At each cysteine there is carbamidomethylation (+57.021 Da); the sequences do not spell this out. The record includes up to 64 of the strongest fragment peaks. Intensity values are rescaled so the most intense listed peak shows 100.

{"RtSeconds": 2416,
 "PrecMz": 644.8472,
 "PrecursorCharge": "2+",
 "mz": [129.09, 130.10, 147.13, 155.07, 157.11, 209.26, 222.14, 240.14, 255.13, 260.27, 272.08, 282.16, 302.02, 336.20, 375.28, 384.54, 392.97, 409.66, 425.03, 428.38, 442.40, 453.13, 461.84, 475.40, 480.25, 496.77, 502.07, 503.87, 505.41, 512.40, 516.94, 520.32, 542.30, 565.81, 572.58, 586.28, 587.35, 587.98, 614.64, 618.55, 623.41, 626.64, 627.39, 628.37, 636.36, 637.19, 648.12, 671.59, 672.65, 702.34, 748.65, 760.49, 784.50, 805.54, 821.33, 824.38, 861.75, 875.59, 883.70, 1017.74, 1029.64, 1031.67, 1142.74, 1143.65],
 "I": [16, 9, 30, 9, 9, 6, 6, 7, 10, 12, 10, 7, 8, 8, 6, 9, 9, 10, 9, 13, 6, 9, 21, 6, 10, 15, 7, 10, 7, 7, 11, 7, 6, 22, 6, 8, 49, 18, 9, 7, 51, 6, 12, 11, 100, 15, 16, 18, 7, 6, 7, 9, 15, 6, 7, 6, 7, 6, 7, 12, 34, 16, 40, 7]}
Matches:
  DRGVNELSSALK [0.99]
Modifications: none | Formula: C53H93N17O20 | Calculated mass: 1287.6783 Da | Intensity explained: 33% | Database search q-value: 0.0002 | Residues the ladder does not order: G3-V4, S8-A10
Peaks accounted for: 147.13 y1 | 255.13 b2-NH3 | 260.27 y2 | 392.97 b7^2+ | 428.38 b4 | 505.41 y5 | 542.30 b5 | 587.35 y11^2+ | 618.55 y6 | 671.59 b6 | 672.65 b6 M+1 | 784.50 b7 | 861.75 y8 | 1017.74 y10 | 1029.64 b10 | 1142.74 b11 | 1143.65 b11 M+1

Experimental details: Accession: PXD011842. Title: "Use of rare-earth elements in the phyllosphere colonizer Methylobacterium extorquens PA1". Biological source: Methylorubrum extorquens PA1. Sample details: strain: PA1; material: bacterial cells. Proteins were subjected to digestion with trypsin. Acquired on Orbitrap Fusion with HCD. Fragments were measured at unit resolution, so match them within 0.5 m/z.